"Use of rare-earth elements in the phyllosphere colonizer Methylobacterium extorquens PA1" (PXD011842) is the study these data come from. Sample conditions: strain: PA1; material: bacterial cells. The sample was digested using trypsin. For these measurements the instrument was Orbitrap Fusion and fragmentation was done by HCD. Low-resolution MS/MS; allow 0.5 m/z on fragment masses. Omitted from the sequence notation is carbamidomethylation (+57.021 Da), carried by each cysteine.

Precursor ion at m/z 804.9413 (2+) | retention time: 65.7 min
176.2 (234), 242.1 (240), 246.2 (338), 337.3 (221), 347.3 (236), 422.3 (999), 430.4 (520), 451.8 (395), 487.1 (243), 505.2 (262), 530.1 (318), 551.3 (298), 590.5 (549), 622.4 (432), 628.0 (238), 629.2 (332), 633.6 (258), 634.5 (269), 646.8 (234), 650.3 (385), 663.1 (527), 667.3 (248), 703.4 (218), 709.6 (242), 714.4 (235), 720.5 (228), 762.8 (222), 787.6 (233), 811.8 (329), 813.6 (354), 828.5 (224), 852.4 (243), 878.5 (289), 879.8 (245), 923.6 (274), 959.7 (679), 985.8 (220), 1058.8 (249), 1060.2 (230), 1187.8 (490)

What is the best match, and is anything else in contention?
- GNIHEVPGFIDLAVK	confident, 99%

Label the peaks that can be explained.
422.3 (b4), 959.7 (y9), 590.5 (b11^2), 663.1 (y12^2), 430.4 (y4), 1187.8 (y11), 622.4 (a6), 650.3 (b6), 246.2 (y2), 530.1 (y10^2), 551.3 (b5), 1058.8 (y10)

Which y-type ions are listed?
y2, y4, y9, y10, y11 and y12.

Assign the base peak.
m/z 422.3 is assigned as b4, that is, the first 4 residues (GNIH), charge 1+.

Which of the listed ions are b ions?
b4, b5, b6 and b11.